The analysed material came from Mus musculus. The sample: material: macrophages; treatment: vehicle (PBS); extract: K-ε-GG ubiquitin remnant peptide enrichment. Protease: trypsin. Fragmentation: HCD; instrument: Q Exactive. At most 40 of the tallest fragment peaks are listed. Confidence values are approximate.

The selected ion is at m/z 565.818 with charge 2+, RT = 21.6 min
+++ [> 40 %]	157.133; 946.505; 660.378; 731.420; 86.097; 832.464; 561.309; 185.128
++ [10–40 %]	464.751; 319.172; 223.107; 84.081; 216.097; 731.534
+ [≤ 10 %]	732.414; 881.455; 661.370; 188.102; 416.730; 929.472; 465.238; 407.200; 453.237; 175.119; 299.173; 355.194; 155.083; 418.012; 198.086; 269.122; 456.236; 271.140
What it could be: {"AINTAVK[GG]SGR": "99%"}
Protein: Cytoplasmic dynein 1 heavy chain 1 (Dync1h1, Q9JHU4); Neutral mass: 1129.621 Da
Fragment ions:
mz,ion
86.097,Imm-L/I
157.133,a2
175.119,y1
185.128,b2
188.102,int. NT-CO
198.086,int. NT-H2O
216.097,int. NT
299.173,b3
319.172,y3
416.730,y7²⁺
464.751,y8-H2O²⁺
465.238,y8-NH3²⁺
561.309,y4
660.378,y5
731.420,y6
832.464,y7
929.472,y8-NH3
946.505,y8